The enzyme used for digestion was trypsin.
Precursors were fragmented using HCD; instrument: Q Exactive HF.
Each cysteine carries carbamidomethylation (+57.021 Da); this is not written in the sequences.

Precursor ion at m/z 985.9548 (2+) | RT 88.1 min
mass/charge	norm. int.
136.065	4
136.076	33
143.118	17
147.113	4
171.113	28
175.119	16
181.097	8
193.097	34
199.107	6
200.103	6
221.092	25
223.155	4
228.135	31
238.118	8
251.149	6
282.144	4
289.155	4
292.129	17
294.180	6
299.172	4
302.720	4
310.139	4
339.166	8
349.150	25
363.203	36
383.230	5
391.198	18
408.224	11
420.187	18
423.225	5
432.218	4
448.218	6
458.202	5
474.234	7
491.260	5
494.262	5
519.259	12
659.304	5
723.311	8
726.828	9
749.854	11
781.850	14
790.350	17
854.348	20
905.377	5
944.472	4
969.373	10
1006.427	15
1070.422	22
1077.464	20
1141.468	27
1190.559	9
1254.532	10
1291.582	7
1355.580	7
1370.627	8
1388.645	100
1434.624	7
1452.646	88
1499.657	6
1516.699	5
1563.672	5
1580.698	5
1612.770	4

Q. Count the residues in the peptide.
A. It has 18 residues.

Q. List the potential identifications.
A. {"AVGYQPTLATDMGSM[Oxidation]QER": "95%"}

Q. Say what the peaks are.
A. 175.12 (y1), 432.22 (y3), 723.31 (y6), 854.35 (y7), 969.37 (y8), 1070.42 (y9), 1141.47 (y10), 1254.53 (y11), 1355.58 (y12), 1452.65 (y13), 726.83 (y13^2+), 1580.70 (y14), 171.11 (b2), 228.14 (b3), 391.20 (b4), 519.26 (b5), 790.35 (y7-CH4SO), 905.38 (y8-CH4SO), 1006.43 (y9-CH4SO), 1077.46 (y10-CH4SO), 1388.65 (y13-CH4SO), 1434.62 (y13-H2O), 1516.70 (y14-CH4SO), 1563.67 (y14-NH3), 781.85 (y14-H2O^2+), 143.12 (a2), 363.20 (a4), 491.26 (a5), 181.10 (int. PT-H2O), 193.10 (int. GY-CO), 199.11 (int. PT), 221.09 (int. GY), 292.13 (int. YQ), 349.15 (int. GYQ), 383.23 (int. PTLA), 448.22 (int. VGYQ), 136.08 (imm(Y))

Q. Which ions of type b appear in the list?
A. b2, b3, b4 and b5.

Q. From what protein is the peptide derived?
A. ATP synthase subunit beta, mitochondrial (atp-2, P46561, Caenorhabditis elegans), residues 337 to 354.